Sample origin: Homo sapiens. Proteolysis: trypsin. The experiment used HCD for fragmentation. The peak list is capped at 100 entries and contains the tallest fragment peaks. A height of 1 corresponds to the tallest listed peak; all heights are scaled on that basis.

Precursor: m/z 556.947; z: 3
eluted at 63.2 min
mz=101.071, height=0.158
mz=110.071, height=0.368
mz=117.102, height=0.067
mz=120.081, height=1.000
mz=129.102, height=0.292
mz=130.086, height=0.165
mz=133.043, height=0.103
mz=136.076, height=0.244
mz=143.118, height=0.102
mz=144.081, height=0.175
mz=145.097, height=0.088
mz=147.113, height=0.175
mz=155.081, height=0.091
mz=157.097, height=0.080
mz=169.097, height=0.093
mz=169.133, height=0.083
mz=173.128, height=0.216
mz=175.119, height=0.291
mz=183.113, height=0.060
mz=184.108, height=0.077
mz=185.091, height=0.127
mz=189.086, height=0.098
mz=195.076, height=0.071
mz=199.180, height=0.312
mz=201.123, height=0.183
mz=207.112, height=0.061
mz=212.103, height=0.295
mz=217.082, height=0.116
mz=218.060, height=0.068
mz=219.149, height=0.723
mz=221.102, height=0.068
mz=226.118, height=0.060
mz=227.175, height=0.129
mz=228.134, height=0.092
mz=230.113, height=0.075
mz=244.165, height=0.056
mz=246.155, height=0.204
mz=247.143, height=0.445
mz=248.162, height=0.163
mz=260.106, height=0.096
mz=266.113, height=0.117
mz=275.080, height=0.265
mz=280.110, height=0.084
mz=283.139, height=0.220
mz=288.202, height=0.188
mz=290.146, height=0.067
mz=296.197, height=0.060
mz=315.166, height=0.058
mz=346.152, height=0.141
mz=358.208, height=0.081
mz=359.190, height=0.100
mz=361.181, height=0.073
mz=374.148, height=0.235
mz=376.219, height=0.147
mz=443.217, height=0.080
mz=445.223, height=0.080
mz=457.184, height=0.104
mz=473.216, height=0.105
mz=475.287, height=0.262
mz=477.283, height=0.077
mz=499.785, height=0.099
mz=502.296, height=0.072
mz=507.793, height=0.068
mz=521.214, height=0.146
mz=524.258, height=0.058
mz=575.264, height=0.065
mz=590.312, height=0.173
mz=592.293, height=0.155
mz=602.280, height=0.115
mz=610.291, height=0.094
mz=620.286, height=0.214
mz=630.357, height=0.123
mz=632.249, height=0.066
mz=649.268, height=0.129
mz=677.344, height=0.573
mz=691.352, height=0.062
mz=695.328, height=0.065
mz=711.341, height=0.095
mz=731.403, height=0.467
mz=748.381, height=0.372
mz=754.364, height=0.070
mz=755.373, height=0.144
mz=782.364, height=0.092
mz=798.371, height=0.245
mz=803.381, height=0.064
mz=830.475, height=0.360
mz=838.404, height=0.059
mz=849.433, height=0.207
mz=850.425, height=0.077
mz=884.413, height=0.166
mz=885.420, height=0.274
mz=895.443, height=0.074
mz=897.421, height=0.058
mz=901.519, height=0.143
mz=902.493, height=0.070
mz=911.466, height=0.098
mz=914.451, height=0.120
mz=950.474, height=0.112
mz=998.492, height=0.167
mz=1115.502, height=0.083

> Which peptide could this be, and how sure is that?
VFVC(+57.02)GGVTTASDVQTK [99%]

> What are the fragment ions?
- 120.081: immonium F
- 219.149: a2
- 677.344: y6
- 247.143: b2
- 748.381: y7
- 129.102: y1-H2O
- 275.080: int C(+57.02)GG
- 475.287: y4
- 374.148: int VC(+57.02)GG
- 620.286: b6
- 849.433: y8
- 147.113: y1
- 590.312: y5
- 130.086: y1-NH3
- 248.162: y2
- 101.071: immonium Q
- 592.293: a6
- 376.219: y3
- 602.280: b6-H2O
- 950.474: y9
- 133.043: immonium C(cam)
- 359.190: y3-NH3
- 358.208: y3-H2O
- 315.166: int GGVT

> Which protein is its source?
Calicin (CCIN, Q13939), residues 527 to 542.